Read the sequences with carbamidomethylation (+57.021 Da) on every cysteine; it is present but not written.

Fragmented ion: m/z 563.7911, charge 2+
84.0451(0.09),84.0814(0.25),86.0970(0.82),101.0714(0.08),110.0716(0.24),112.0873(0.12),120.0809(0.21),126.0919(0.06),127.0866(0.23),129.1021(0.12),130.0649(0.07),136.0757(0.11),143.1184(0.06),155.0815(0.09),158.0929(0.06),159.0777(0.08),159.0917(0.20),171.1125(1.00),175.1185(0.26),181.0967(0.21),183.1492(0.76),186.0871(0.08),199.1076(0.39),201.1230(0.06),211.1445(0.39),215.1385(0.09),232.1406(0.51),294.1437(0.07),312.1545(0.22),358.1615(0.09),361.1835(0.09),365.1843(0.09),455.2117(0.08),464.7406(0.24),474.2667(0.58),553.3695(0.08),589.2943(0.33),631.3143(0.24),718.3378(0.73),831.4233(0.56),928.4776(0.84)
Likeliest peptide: PTPLEDLEGR (confidence 99%)
Mods: none
Precursor error: +0.9 ppm
Explained intensity: 75%
Observed mass: 1125.568 Da
Order not shown by the fragments: P1-T2
Fragment assignments: {"imm. E-H2O": 84.05, "imm. L/I": 86.10, "imm. R-NH3": 112.09, "y1-NH3": 158.09, "a2": 171.11, "y1": 175.12, "b2-H2O": 181.10, "internal PL-CO": 183.15, "b2": 199.11, "internal PL": 211.14, "y2": 232.14, "internal LED": 358.16, "y3": 361.18, "internal PLED": 455.21, "y8^2": 464.74, "y4": 474.27, "y5": 589.29, "y6": 718.34, "y7": 831.42, "y8": 928.48}

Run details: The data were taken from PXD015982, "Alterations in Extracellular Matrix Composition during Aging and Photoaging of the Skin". Taxonomy: Homo sapiens. The study examines how intrinsic aging and photoaging change the proteomic composition of the human dermal extracellular matrix. Skin from six donors in two groups (likely young and aged) was sampled at the hip, the inner arm (sun-protected) and the forearm (sun-exposed). Each sample was split into sequential cellular, soluble ECM and insoluble ECM fractions, which were analysed separately. Conditions of this sample: material: skin, hip. Protease used: trypsin. The mass spectrometer used for acquisition was LTQ Orbitrap Velos.